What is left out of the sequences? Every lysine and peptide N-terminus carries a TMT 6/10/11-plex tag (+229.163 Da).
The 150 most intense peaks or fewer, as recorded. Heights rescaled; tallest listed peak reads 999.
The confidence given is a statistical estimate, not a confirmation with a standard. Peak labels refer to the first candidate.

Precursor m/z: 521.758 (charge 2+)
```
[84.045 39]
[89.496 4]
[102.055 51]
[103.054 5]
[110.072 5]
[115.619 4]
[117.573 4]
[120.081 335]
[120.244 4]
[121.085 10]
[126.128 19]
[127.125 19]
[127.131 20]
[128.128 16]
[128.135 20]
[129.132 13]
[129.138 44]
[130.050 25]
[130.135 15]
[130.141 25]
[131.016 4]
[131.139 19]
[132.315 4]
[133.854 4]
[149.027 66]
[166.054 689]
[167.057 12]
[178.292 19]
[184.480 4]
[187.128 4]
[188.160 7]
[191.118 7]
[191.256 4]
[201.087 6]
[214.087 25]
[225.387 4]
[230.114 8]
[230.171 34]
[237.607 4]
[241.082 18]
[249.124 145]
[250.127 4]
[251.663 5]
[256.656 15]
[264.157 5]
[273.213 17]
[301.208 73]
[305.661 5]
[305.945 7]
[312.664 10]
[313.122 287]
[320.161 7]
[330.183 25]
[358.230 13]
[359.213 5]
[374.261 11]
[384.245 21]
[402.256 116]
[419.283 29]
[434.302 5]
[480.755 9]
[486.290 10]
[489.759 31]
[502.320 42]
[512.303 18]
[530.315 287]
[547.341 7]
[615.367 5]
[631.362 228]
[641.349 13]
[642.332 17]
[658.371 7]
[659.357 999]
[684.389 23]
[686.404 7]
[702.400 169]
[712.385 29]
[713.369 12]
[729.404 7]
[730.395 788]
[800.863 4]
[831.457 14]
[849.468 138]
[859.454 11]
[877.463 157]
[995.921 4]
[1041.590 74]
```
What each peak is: 166.054 = y1 +M[Oxidation] | 313.122 = y2 +F | 301.208 = b1 +A | 402.256 = b2 +T | 530.315 = b3 +Q | 659.357 = b4 +E | 730.395 = b5 +A | 877.463 = b6 +F | 249.124 = y2-CH4SO | 320.161 = y3-CH4SO | 384.245 = b2-H2O | 512.303 = b3-H2O | 641.349 = b4-H2O | 642.332 = b4-NH3 | 712.385 = b5-H2O | 713.369 = b5-NH3 | 859.454 = b6-H2O | 273.213 = a1 | 374.261 = a2 | 502.320 = a3 | 631.362 = a4 | 702.400 = a5 | 849.468 = a6 | 489.759 = parent-CH4SO++ | 201.087 = int(EA) | 230.114 = int(TQ) | 84.045 = immonium E-H2O | 102.055 = immonium E | 120.081 = immonium F | 230.171 = intact tag | 126.128 = reporter | 127.125 = reporter | 127.131 = reporter | 128.128 = reporter | 128.135 = reporter | 129.132 = reporter | 129.138 = reporter | 130.135 = reporter | 130.141 = reporter | 131.139 = reporter | 121.085 = immonium F M+1 | 167.057 = y1 M+1 | 250.127 = y2-CH4SO M+1
Sequences that fit:
- ATQEAFM[Oxidation], probability 99%
Share of listed intensity explained: 91%
Backbone bonds with an ion: 6 of 6
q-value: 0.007
Protein: Fructose-bisphosphate aldolase B (Aldob, Q91Y97)
Protein's organism: Mus musculus
Cleavage: one end was not made by the enzyme
Order not shown by the fragments: none

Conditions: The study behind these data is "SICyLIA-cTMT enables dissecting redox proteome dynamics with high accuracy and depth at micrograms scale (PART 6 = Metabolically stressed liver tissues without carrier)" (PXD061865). Derived from Mus musculus. This study develops SICyLIA-TMT, which labels reduced and reversibly oxidized cysteines with light and heavy iodoacetamide and multiplexes samples with TMT, to quantify cysteine oxidation and protein levels together. This part measures liver tissue from leptin-deficient obese ob/ob mice and lean wild-type mice without a carrier channel, with all samples mixed in one TMT set. Conditions of this sample: strain: C57BL/6J background; material: liver; tmt channels: wild type and ob/ob mouse livers. Digestion: trypsin. Tandem mass spectra were obtained on Orbitrap Fusion Lumos. Multiply charged fragments may be listed at their singly charged m/z, since the data were charge-deconvoluted.